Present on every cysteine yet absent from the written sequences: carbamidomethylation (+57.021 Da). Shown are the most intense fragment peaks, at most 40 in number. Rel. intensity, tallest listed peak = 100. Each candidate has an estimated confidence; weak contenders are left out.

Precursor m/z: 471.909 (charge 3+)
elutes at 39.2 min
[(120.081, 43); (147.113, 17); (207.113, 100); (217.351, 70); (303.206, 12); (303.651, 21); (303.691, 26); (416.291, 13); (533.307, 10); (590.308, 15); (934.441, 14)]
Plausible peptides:
* SFDGRGNYTLGVK (confidence 0.90)
Backbone bonds with an ion: 4 of 12 | From protein: Large ribosomal subunit protein uL5 (rplE, Q8DS25) | Position in protein: 122-134 | Taxon: Streptococcus mutans | Order not shown by the fragments: S1-F2, D3-T9, G11-V12
Matched peaks: {"207.11": "a(2)", "120.08": "Imm-F", "147.11": "y(1)", "590.31": "y(11) 2+", "416.29": "y(4)", "303.21": "y(3)"}

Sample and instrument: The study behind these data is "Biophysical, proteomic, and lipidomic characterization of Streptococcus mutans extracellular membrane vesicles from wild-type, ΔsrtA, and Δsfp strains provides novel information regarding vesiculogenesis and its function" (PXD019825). Biological source: Streptococcus mutans serotype C. Sample details: material: cytoplasmic membrane; medium: Terleckyj defined medium; genotype: wild type. Protease used: trypsin. Spectrometer: Q Exactive HF.